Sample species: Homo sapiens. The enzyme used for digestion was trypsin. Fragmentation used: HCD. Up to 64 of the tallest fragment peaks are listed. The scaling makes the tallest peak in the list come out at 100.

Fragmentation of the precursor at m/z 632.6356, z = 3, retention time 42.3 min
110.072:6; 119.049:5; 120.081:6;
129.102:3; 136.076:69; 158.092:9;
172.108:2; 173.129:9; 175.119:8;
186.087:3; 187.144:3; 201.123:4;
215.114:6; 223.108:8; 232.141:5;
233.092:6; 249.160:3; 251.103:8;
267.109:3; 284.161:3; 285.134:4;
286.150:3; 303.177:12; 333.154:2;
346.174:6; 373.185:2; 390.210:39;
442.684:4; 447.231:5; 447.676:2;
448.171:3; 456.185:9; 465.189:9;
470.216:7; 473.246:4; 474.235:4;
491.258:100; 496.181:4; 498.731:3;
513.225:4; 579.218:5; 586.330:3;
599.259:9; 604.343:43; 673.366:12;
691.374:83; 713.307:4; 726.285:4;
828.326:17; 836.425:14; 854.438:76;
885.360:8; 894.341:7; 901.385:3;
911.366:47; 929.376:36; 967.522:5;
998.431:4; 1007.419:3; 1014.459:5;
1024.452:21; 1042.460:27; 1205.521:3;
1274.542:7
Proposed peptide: NAFHENDTIYSLTSAGR [more likely than not, 65%]; or NAFHQ[Deamidated]NDTIYSLTSAGR [less likely, 20%]
Measured neutral mass: 1894.885 Da
Fragment ions for the first candidate:
- 110.072: immonium H
- 120.081: immonium F
- 136.076: immonium Y
- 158.092: a2
- 173.129: internal SL-CO
- 175.119: y1
- 186.087: b2
- 201.123: internal SL
- 215.114: y2-NH3
- 223.108: internal YS-CO
- 232.141: y2
- 233.092: internal YS-H2O
- 251.103: internal YS
- 267.109: internal HE
- 285.134: internal FH
- 286.150: y3-NH3
- 303.177: y3
- 333.154: b3
- 373.185: y4-NH3
- 390.210: y4
- 456.185: b8-H2O²⁺
- 465.189: b8²⁺
- 470.216: b4
- 473.246: y5-H2O
- 474.235: y5-NH3
- 491.258: y5
- 496.181: internal HEND
- 513.225: b9-NH3²⁺
- 586.330: y6-H2O
- 599.259: b5
- 604.343: y6
- 673.366: y7-H2O
- 691.374: y7
- 713.307: b6
- 828.326: b7
- 836.425: y8-H2O
- 854.438: y8
- 901.385: a8
- 911.366: b8-H2O
- 929.376: b8
- 967.522: y9
- 1014.459: a9
- 1024.452: b9-H2O
- 1042.460: b9
- 1205.521: b10
- 1274.542: b11-H2O